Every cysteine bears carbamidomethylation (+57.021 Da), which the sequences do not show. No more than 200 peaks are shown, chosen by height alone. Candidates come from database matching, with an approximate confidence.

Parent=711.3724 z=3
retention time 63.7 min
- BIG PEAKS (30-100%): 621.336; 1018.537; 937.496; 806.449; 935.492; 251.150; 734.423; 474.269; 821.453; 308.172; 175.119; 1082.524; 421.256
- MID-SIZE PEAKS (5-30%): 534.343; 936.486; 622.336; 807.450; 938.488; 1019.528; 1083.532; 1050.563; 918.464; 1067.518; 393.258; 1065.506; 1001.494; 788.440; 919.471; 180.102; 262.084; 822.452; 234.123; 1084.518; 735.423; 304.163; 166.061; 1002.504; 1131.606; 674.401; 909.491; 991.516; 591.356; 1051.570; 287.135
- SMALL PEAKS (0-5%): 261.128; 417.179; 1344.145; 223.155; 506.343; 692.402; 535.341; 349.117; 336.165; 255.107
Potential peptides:
1. LHGLIGTNMIM[Oxidation]NSIFGLER [99%]
Mods: oxidation on M11 | Matched intensity: 85% | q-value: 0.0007 | Species: Bacillus subtilis | Measured neutral mass: 2131.095 Da | Residues whose order the peaks leave open: L1-H2, G16-L17
Peak annotations: 175.12 y_1, 304.16 y_2, 474.27 y_4, 621.34 y_5, 734.42 y_6, 821.45 y_7, 935.49 y_8, 1082.52 y_9, 251.15 b_2, 308.17 b_3, 421.26 b_4, 534.34 b_5, 591.36 b_6, 692.40 b_7, 806.45 b_8, 937.50 b_9, 1050.56 b_10, 287.14 y_2-17, 918.46 y_8-17, 1018.54 y_9-64, 1065.51 y_9-17, 1001.49 y_18-17^2, 674.40 b_7-18, 788.44 b_8-18, 223.16 a_2, 393.26 a_4, 506.34 a_5, 261.13 IM[Oxidation] internal, 262.08 M[Oxidation]N internal, 349.12 M[Oxidation]NS internal, 622.34 y_5 M+1, 735.42 y_6 M+1, 807.45 b_8 M+1, 822.45 y_7 M+1, 919.47 y_8-17 M+1, 1051.57 b_10 M+1, 1083.53 y_9 M+1

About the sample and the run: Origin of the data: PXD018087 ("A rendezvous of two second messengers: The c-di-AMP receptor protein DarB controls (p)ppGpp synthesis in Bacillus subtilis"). Organism(s): Bacillus subtilis subsp. subtilis str. 168. Sample conditions: strain: 168; material: affinity pull-down eluate; extract: SDS-PAGE gel band, in-gel trypsin digest. Proteolysis: trypsin. Precursor fragmentation: HCD.